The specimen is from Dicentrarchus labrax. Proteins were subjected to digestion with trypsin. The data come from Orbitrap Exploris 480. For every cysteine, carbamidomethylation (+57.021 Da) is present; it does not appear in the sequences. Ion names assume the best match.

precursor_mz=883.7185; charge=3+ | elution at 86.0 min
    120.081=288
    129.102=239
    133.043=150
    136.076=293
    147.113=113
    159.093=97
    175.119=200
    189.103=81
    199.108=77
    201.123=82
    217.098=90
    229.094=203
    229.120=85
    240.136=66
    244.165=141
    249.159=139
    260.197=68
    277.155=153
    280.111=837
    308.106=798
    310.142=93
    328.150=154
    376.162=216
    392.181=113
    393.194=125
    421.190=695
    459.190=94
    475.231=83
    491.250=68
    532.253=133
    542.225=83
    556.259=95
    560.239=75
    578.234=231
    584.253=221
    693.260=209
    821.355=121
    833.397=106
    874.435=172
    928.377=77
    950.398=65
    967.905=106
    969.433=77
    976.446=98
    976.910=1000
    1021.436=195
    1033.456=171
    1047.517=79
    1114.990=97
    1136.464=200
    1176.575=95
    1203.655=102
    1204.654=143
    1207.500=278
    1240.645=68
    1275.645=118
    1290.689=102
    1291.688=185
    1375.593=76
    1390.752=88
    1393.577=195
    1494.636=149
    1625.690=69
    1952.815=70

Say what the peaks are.
m/z 175.119: y1
m/z 578.234: y4
m/z 693.260: y5
m/z 821.355: y6
m/z 950.398: y7
m/z 1021.436: y8
m/z 1136.464: y9
m/z 1207.500: y10
m/z 1393.577: y11
m/z 1494.636: y12
m/z 928.377: y15^2
m/z 1952.815: y16
m/z 976.910: y16^2
m/z 1033.456: y17^2
m/z 1114.990: y18^2
m/z 308.106: b2
m/z 421.190: b3
m/z 584.253: b4
m/z 967.905: y16-18^2
m/z 133.043: a1
m/z 280.111: a2
m/z 393.194: a3
m/z 556.259: a4
m/z 199.108: int PT
m/z 249.159: int IY-28
m/z 277.155: int IY
m/z 310.142: int PTE-18
m/z 328.150: int PTE
m/z 459.190: int PTEM
m/z 560.239: int PTEMT
m/z 120.081: immonium F
m/z 136.076: immonium Y
m/z 159.093: immonium W

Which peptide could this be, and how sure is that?
CFIYIPTEMTWADAEKN[Deamidated]CQDR
Reliability: 98%

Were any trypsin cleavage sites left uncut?
The peptide has 1, after K16.